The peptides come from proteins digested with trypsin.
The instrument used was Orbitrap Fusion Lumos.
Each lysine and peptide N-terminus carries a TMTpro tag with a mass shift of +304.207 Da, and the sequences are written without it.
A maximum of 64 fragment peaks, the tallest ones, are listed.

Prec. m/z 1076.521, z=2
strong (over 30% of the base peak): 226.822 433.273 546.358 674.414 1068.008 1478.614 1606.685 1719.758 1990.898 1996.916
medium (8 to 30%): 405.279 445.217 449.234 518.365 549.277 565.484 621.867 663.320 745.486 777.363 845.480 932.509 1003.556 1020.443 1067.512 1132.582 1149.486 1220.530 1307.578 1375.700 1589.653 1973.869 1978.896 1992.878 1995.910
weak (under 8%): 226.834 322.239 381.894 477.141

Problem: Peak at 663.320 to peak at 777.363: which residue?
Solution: Observed 114.043, residue mass 114.043, matched to asparagine (N).

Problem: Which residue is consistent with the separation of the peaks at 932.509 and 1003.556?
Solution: With a residue mass of 71.037, alanine (A) matches the gap of 71.047.

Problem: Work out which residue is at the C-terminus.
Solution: Arginine [R].

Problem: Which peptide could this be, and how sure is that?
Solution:
  QIQGNSAENENNSWTR 99%

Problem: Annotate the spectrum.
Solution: a(1) = 405.279, b(1) = 433.273, y(3)-NH3 = 445.217, a(2) = 518.365, b(2) = 546.358, y(4) = 549.277, y(5) = 663.320, b(3) = 674.414, y(6) = 777.363, b(5) = 845.480, b(6) = 932.509, b(7) = 1003.556, y(8) = 1020.443, prec-H2O^2 = 1067.512, prec-NH3^2 = 1068.008, b(8) = 1132.582, y(9) = 1149.486, y(10) = 1220.530, y(11) = 1307.578, b(10) = 1375.700, y(13) = 1478.614, y(14)-NH3 = 1589.653, y(14) = 1606.685, y(15) = 1719.758

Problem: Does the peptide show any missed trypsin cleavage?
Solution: None were missed.

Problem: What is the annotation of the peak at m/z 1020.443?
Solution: Peak at m/z 1020.443, assigned y(8): the last 8 residues (NENNSWTR), charge 1+.

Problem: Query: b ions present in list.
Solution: b1, b2, b3, b5, b6, b7, b8 and b10.

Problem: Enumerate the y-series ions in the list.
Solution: y4, y5, y6, y8, y9, y10, y11, y13, y14 and y15.